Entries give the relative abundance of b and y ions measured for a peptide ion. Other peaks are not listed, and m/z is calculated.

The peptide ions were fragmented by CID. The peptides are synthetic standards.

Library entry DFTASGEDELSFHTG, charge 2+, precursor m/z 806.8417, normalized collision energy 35
1436.596: 49 (b13)
1350.581: 99 (y13)
1299.538: 99 (b12)
1249.533: 259 (y12)
1178.496: 753 (y11)
1152.469: 173 (b11)
1091.464: 729 (y10)
1065.437: 766 (b10)
1034.443: 210 (y9)
952.353: 210 (b9)
905.400: 420 (y8)
823.310: 74 (b8)
790.373: 420 (y7)
769.326: 716 (b14++)
749.328: 198 (y14++)
718.802: 321 (b13++)
708.284: 210 (b7)
675.794: 481 (y13++)
661.330: 383 (y6)
625.270: 123 (y12++)
589.752: 99 (y11++)
579.241: 74 (b6)
548.246: 1000 (y5)
546.236: 62 (y10++)
522.219: 173 (b5)
517.725: 25 (y9++)
461.214: 173 (y4)
453.204: 25 (y8++)
435.187: 86 (b4)
395.690: 25 (y7++)
364.150: 136 (b3)
314.146: 148 (y3)
263.103: 62 (b2)

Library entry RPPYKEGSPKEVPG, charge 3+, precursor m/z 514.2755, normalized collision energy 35
771.415: 10 (b6)
770.404: 20 (y8)
692.859: 10 (y13++)
684.867: 1000 (b12++)
642.372: 50 (b5)
635.333: 30 (b11++)
626.351: 70 (y6)
570.812: 30 (b10++)
458.238: 20 (b8++)
450.227: 10 (y9++)
414.722: 10 (b7++)
386.211: 30 (b6++)
254.161: 20 (b2)
173.092: 100 (y2)

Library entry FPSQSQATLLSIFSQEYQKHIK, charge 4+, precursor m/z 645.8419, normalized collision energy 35
1161.082: 10 (b20++)
960.479: 160 (b9)
953.525: 10 (y16++)
945.515: 10 (y7)
918.007: 90 (y15++)
867.483: 200 (y14++)
847.394: 100 (b8)
816.473: 50 (y6)
812.085: 140 (b21+++)
810.941: 580 (y13++)
779.413: 20 (y20+++)
774.390: 40 (b20+++)
754.399: 1000 (y12++)
746.347: 70 (b7)
707.716: 20 (y18+++)
675.310: 40 (b6)
654.341: 390 (y10++)
653.409: 10 (y5)
636.019: 130 (y16+++)
612.340: 70 (y15+++)
580.807: 240 (y9++)
578.658: 90 (y14+++)
547.251: 30 (b5)
540.963: 140 (y13+++)
537.291: 170 (y8++)
525.351: 20 (y4)
503.268: 30 (y12+++)
473.261: 20 (y7++)
460.219: 20 (b4)
408.740: 10 (y6++)
397.256: 20 (y3)
260.197: 10 (y2)
245.128: 10 (b2)
199.132: 10 (y3++)

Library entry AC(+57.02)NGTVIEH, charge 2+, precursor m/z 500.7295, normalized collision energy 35
845.382: 60 (b8)
769.384: 1000 (y7)
716.340: 30 (b7)
655.341: 300 (y6)
603.255: 60 (b6)
598.320: 180 (y5)
465.211: 220 (y8++)
403.139: 90 (b4)
398.203: 210 (y3)
385.196: 30 (y7++)
346.118: 60 (b3)
285.119: 90 (y2)
249.140: 40 (y4++)
232.075: 410 (b2)
156.077: 110 (y1)

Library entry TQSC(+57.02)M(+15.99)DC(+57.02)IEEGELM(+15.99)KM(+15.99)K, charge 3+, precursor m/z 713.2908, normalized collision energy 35
954.879: 1000 (y15++)
922.862: 130 (b15++)
911.363: 120 (y14++)
831.348: 30 (y13++)
757.830: 30 (y12++)
700.317: 20 (y11++)
682.363: 20 (y5)
499.238: 10 (y8++)
434.717: 10 (y7++)
230.114: 60 (b2)

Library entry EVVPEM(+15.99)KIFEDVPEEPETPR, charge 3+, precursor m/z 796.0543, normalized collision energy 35
1432.703: 140 (b12)
1333.634: 30 (b11)
1297.591: 10 (y11)
1218.608: 10 (b10)
1168.548: 10 (y10)
1106.522: 170 (b19++)
1089.565: 30 (b9)
1057.996: 20 (b18++)
1053.521: 30 (y9)
1029.988: 60 (y17++)
1007.472: 40 (b17++)
981.462: 10 (y16++)
954.453: 1000 (y8)
942.496: 30 (b8)
916.940: 20 (y15++)
894.424: 110 (b15++)
857.400: 70 (y7)
843.423: 10 (y14++)
829.412: 40 (b7)
779.375: 250 (y13++)
765.381: 80 (b13++)
728.357: 80 (y6)
722.833: 60 (y12++)
716.855: 670 (b12++)
701.317: 30 (b6)
667.321: 380 (b11++)
649.299: 30 (y11++)
609.807: 30 (b10++)
599.315: 260 (y5)
584.778: 30 (y10++)
554.282: 40 (b5)
545.286: 30 (b9++)
527.264: 20 (y9++)
502.262: 40 (y4)
477.730: 800 (y8++)
471.752: 20 (b8++)
425.239: 10 (b4)
415.210: 10 (b7++)
373.219: 20 (y3)
328.187: 60 (b3)
300.161: 10 (y5++)
272.172: 20 (y2)

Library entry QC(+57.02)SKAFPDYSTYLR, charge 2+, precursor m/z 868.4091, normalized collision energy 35
1447.722: 100 (y12)
1232.595: 400 (y10)
1161.557: 500 (y9)
1014.489: 1000 (y8)
934.409: 100 (b8)
917.436: 200 (y7)
804.380: 100 (y13++)
802.409: 400 (y6)
724.811: 50 (b12++)
722.329: 150 (b6)
639.346: 50 (y5)

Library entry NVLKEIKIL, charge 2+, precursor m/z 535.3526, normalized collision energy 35
955.655: 27 (y8)
938.603: 68 (b8)
856.587: 378 (y7)
825.519: 459 (b7)
743.503: 230 (y6)
697.424: 311 (b6)
615.408: 122 (y5)
584.340: 122 (b5)
486.365: 108 (y4)
478.331: 257 (y8++)
469.805: 1000 (b8++)
455.298: 297 (b4)
428.797: 162 (y7++)
413.263: 149 (b7++)
373.281: 81 (y3)
327.203: 149 (b3)
245.186: 162 (y2)
228.152: 54 (b4++)
214.119: 149 (b2)

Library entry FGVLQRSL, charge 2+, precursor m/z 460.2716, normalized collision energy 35
788.441: 30 (b7)
772.468: 130 (y7)
715.446: 200 (y6)
701.409: 80 (b6)
616.378: 1000 (y5)
545.308: 70 (b5)
503.294: 720 (y4)
417.250: 180 (b4)
394.724: 180 (b7++)
386.737: 50 (y7++)
375.235: 250 (y3)
358.227: 140 (y6++)
351.208: 30 (b6++)
308.692: 20 (y5++)
304.166: 430 (b3)
219.134: 60 (y2)
205.097: 300 (b2)
132.102: 10 (y1)

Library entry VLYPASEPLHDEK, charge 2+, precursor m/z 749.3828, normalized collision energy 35
1351.653: 20 (b12)
1285.606: 60 (y11)
1222.610: 90 (b11)
1122.543: 730 (y10)
1107.583: 50 (b10)
1025.490: 40 (y9)
970.524: 10 (b9)
954.453: 90 (y8)
867.421: 50 (y7)
760.388: 30 (b7)
738.378: 170 (y6)
699.849: 40 (y12++)
643.307: 1000 (y11++)
631.345: 10 (b6)
561.775: 850 (y10++)
544.313: 10 (b5)
528.241: 30 (y4)
513.249: 10 (y9++)
391.182: 30 (y3)
376.223: 60 (b3)
276.155: 40 (y2)